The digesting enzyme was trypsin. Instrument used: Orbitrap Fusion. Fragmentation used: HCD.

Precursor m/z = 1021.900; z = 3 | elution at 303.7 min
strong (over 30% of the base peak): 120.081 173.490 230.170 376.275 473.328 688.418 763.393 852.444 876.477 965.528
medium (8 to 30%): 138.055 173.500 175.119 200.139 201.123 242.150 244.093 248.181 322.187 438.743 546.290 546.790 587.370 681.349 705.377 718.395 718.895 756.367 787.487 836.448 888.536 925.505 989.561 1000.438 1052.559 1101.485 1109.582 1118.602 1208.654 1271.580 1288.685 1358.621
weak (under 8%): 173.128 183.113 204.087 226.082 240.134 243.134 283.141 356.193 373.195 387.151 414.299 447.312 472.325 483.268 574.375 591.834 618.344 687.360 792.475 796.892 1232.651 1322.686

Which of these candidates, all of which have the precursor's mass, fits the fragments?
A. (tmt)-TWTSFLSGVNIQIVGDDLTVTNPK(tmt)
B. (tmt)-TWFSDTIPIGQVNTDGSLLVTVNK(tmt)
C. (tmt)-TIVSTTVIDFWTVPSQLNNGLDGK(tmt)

The answer is A. b and y ions that find a matching peak: 15 for A, 1 for B and 1 for C.

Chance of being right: 99%
Fragment matches: 376.28 y1, 473.33 y2, 587.37 y3, 688.42 y4, 787.49 y5, 888.54 y6, 1288.69 y10, 618.34 b3, 705.38 b4, 852.44 b5, 965.53 b6, 1052.56 b7, 1109.58 b8, 1208.65 b9, 1322.69 b10, 687.36 b4-H2O, 356.19 int NIQ, 387.15 int VGDD, 120.08 imm. F, 230.17 tag ion